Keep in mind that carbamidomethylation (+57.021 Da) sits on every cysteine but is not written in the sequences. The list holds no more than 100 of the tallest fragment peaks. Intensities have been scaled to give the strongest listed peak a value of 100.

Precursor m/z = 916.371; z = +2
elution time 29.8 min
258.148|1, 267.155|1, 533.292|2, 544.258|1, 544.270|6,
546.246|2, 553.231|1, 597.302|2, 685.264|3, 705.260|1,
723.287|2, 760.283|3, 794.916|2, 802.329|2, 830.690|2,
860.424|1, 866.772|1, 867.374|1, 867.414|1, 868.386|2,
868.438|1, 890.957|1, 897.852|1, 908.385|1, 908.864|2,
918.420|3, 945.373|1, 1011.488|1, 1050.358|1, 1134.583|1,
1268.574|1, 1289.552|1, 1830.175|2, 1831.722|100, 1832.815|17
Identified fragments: 546.246 [y(3) +Y(ph)KR], 705.260 [y(10)^2], 685.264 [b(6)], 867.374 [prec-H3PO4^2], 1831.722 [prec]
Assignment: GAFFM(ox)DEDEEVY(ph)KR
Reliability: 0.60

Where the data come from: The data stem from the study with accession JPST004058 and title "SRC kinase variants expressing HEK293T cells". The biological material was derived from Homo sapiens. Sample details: strain: HEK293T; material: cell lysate; extract: TiO2 phosphopeptide enrichment. Digestion enzyme: trypsin.